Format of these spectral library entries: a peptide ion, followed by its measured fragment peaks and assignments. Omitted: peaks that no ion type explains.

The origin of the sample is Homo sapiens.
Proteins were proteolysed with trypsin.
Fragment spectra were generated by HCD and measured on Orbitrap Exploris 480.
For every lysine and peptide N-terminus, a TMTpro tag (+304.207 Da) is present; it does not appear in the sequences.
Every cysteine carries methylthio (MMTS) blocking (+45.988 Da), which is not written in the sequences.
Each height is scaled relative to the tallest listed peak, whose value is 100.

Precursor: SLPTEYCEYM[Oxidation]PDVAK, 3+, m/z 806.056
(136.076, 100) Imm-Y;
(185.092, 5) internal PD-CO;
(213.087, 24) internal PD;
(251.052, 2) internal CE-CO;
(265.118, 4) internal EY-CO;
(279.047, 9) internal CE;
(285.073, 4) internal YC-CO;
(293.113, 2) internal EY;
(305.215, 12) intact tag;
(310.140, 4) internal PTE-H2O;
(311.106, 2) internal YM[Oxidation];
(312.156, 6) internal PDV;
(313.068, 3) internal YC;
(328.150, 5) internal PTE;
(392.247, 22) b1;
(442.110, 5) internal EYC;
(451.320, 25) y1;
(477.337, 6) a2;
(487.320, 7) b2-H2O;
(505.330, 40) b2;
(522.357, 32) y2;
(621.424, 14) y3;
(685.421, 5) b4-H2O;
(703.431, 11) b4;
(736.453, 8) y4;
(814.463, 4) b5-H2O;
(832.473, 55) b5;
(833.500, 30) y5;
(967.542, 3) a6;
(995.535, 12) b6;
(1116.537, 3) a7;
(1144.532, 3) b7;
(1273.574, 9) b8
Confidence: secure

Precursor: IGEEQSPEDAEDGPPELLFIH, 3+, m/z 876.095
(110.072, 39) Imm-H;
(120.081, 20) Imm-F;
(155.082, 7) internal GP;
(156.077, 100) y1;
(159.076, 11) internal GE-CO;
(167.082, 7) internal SP-H2O;
(185.092, 9) internal SP;
(187.072, 15) internal GE;
(195.113, 10) internal PP;
(199.108, 19) internal PE-CO;
(227.103, 44) internal PE;
(233.165, 7) internal LF-CO;
(245.078, 7) internal ED;
(261.160, 7) internal LF;
(269.161, 30) y2;
(305.215, 19) intact tag;
(324.155, 22) internal PPE;
(340.187, 17) internal PEL;
(342.130, 69) internal PED;
(374.244, 9) internal LLF;
(381.177, 9) internal GPPE;
(390.304, 18) a1;
(413.167, 17) internal PEDA;
(416.230, 27) y3;
(418.299, 84) b1;
(429.162, 13) internal SPED;
(437.240, 18) internal PPEL;
(453.272, 6) internal PELL;
(475.321, 27) b2;
(529.314, 11) y4;
(542.209, 12) internal PEDAE;
(550.324, 13) internal PPELL;
(576.367, 12) a3;
(600.341, 9) internal PELLF;
(604.363, 70) b3;
(642.397, 8) y5;
(657.237, 6) internal PEDAED;
(697.391, 12) internal PPELLF;
(705.411, 13) a4;
(733.405, 57) b4;
(833.473, 13) a5;
(861.463, 52) b5;
(920.502, 19) a6;
(930.485, 15) b6-H2O;
(948.495, 45) b6;
(965.544, 10) y8;
(1022.568, 10) y9
Confidence: secure

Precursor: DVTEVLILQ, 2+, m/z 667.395
(147.077, 58) y1;
(201.123, 3) internal VT;
(243.134, 3) y2-NH3;
(260.161, 24) y2;
(305.215, 7) intact tag;
(420.242, 16) b1;
(491.317, 5) a2;
(519.311, 22) b2;
(602.349, 6) b3-H2O;
(620.355, 14) b3;
(721.407, 8) a4;
(731.391, 5) b4-H2O;
(749.400, 100) b4;
(820.475, 12) a5;
(848.469, 70) b5;
(961.554, 23) b6
Confidence: secure

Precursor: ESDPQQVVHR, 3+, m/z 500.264
(110.071, 52) Imm-H;
(112.087, 8) Imm-R-NH3;
(158.093, 10) y1-NH3;
(175.119, 70) y1;
(226.119, 21) internal PQ;
(237.135, 6) internal VH;
(295.152, 16) y2-NH3;
(305.215, 37) intact tag;
(312.178, 13) y2;
(354.177, 6) internal PQQ;
(411.246, 22) y3;
(434.257, 30) b1;
(503.279, 10) b2-H2O;
(510.315, 22) y4;
(521.289, 11) b2;
(618.305, 8) b3-H2O;
(621.347, 11) y5-NH3;
(636.316, 100) b3;
(638.373, 33) y5;
(749.405, 16) y6-NH3;
(766.431, 8) y6;
(843.423, 7) b5-H2O;
(861.427, 6) b5;
(863.486, 6) y7
Confidence: secure